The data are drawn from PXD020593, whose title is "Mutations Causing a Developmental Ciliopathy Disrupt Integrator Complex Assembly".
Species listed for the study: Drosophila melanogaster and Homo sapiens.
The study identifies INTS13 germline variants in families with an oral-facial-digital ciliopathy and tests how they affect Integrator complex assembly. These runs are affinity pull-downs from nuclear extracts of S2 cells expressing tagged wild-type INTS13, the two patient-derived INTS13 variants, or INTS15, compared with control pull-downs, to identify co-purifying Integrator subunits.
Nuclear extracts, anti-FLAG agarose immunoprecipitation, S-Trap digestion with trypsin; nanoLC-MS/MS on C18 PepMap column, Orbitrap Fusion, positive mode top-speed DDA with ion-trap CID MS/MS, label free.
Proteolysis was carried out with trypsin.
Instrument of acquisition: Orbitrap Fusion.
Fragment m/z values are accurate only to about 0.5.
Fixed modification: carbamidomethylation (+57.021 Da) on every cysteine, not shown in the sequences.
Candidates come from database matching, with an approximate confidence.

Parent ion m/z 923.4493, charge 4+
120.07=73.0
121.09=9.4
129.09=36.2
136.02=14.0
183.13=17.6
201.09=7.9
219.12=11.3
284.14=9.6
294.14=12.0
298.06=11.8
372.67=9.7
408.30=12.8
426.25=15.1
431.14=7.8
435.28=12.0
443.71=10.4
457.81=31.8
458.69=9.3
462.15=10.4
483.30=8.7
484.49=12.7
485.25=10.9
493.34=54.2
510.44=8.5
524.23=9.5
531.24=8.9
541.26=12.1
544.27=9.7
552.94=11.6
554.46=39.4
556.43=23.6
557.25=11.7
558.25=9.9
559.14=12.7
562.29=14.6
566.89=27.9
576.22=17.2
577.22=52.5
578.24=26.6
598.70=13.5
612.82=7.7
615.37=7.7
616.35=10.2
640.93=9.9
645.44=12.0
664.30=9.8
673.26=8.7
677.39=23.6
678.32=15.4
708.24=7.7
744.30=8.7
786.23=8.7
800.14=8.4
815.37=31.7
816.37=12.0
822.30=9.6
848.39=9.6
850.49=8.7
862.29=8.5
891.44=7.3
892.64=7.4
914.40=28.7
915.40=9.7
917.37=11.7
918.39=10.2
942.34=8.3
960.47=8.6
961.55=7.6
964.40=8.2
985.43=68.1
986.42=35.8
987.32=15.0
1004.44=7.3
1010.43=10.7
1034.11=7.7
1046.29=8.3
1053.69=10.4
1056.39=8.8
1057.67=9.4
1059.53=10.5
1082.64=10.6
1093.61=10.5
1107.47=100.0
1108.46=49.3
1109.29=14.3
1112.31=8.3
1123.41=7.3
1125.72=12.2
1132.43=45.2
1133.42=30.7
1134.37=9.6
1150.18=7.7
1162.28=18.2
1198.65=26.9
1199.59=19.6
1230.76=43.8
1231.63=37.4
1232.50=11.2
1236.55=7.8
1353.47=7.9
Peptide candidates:
  KIGYNPAAVAFVPISGWHGDNM[Oxidation]LEPSTNMPWFK (99%)
Chemical formula: C171H248N42O46S2 | Explained intensity: 57% | Backbone bonds with an ion: 17 of 32 | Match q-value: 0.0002 | Species: Drosophila melanogaster | Neutral mass: 3689.768 Da | Stretches of unproven order: K1-N5, P13-G16, H18-L23, S26-T27, P30-W31, F32-K33
Identified fragments: immonium F = 120.07, y1-18 = 129.09, immonium Y = 136.02, y2 = 294.14, b7^2 = 372.67, b8^2 = 408.30, b9^2 = 457.81, b4 or y3-18 = 462.15, b10^2 = 493.34, y9^2 = 554.46, b5-17 or y4-18 = 559.14, b11^2 = 566.89, b5 = 576.22, y4 = 577.22, y4 isotope = 578.24, b12^2 = 616.35, b6 = 673.26, y5 = 708.24, b7 = 744.30, b8 = 815.37, b8 isotope = 816.37, y6 = 822.30, b9 = 914.40, b9 isotope = 915.40, y16^2 = 960.47, b10 = 985.43, b10 isotope = 986.42, y8 = 1010.43, y17^2 = 1053.69, y9 = 1107.47, y9 isotope = 1108.46, b11 = 1132.43, b11 isotope = 1133.42, y21^2 = 1230.76, y10 = 1236.55, y23^2 = 1353.47